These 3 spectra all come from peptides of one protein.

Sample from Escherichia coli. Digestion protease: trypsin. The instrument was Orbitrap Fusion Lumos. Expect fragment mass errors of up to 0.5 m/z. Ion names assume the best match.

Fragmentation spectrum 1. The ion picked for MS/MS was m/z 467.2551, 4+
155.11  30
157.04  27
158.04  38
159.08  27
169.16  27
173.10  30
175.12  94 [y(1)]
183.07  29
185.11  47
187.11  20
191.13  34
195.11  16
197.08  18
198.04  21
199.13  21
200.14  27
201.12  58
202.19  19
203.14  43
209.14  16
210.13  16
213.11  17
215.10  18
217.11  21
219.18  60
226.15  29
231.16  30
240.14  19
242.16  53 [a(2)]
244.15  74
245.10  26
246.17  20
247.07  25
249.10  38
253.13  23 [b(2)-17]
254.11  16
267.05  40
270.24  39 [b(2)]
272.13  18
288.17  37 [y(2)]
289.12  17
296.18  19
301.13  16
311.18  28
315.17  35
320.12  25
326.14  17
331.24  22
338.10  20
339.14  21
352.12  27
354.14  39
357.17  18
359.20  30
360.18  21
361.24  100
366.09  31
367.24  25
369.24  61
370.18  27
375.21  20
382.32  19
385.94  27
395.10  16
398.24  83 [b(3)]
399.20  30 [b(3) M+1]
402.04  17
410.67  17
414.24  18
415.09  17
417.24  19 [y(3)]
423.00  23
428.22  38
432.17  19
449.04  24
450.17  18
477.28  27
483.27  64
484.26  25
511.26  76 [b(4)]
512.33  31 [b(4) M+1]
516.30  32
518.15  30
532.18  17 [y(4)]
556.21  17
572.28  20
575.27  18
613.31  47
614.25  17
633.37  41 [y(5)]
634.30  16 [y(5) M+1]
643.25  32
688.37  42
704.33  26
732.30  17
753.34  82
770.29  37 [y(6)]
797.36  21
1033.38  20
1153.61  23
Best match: LRQLIAQSWHTDEIR (99%)

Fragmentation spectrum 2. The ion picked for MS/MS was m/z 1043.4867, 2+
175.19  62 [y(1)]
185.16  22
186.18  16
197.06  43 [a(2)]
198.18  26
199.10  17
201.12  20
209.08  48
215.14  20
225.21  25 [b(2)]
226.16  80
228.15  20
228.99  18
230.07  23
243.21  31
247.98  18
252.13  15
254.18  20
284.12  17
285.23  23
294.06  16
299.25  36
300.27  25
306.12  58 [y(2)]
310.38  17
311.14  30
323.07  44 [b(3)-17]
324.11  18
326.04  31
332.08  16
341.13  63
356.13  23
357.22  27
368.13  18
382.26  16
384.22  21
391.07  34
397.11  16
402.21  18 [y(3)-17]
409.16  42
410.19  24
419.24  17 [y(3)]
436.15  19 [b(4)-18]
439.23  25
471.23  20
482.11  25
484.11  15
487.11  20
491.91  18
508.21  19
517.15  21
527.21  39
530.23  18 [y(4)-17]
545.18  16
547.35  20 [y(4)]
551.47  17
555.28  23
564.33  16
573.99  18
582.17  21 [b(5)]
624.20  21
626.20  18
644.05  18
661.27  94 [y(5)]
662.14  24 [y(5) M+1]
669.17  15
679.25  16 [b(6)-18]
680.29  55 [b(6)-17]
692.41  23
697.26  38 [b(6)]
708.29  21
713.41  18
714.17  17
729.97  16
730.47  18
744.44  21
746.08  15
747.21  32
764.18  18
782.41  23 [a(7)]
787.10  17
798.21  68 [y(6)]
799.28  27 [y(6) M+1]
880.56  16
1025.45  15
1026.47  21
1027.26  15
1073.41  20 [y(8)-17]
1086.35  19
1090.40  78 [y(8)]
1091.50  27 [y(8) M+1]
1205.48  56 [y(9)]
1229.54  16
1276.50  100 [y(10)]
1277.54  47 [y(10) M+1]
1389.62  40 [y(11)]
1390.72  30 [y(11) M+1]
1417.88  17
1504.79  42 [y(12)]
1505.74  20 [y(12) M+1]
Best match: [Gln->pyro-Glu]-QLDNKDIADYEHNQLMR (99%)

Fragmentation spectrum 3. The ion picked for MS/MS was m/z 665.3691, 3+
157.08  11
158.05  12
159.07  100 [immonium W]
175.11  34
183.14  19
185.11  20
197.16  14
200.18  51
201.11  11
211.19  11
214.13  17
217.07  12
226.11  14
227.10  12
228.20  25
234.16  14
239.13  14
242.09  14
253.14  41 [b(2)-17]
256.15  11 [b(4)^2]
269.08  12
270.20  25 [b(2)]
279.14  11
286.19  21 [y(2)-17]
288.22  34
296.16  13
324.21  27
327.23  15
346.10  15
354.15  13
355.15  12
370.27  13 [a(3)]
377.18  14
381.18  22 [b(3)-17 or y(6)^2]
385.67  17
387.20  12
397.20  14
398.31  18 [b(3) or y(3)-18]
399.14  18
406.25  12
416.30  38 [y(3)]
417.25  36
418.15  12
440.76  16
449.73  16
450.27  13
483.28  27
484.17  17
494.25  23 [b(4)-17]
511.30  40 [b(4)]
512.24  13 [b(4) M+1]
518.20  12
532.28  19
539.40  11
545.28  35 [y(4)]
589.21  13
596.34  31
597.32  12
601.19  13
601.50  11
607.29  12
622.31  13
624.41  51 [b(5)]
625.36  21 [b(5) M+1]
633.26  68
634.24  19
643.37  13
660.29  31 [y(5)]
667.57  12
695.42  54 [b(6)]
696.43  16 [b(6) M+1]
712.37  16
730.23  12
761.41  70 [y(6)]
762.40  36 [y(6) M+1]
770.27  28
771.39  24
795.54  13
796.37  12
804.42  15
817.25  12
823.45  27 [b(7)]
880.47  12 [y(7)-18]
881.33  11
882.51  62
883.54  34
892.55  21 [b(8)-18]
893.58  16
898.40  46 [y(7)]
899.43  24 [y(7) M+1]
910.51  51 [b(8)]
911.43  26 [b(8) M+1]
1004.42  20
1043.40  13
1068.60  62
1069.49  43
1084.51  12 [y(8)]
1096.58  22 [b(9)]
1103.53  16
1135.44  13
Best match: LRQLIAQSWHTDEIRK (99%)

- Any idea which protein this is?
  Phosphoenolpyruvate carboxylase (ppc, Q8X743).

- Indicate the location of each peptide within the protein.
  QLDNKDIADYEHNQLMR (160-176), LRQLIAQSWHTDEIR (178-192), LRQLIAQSWHTDEIRK (178-193).

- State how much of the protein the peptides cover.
  covered=33; length=883 residues; coverage=4%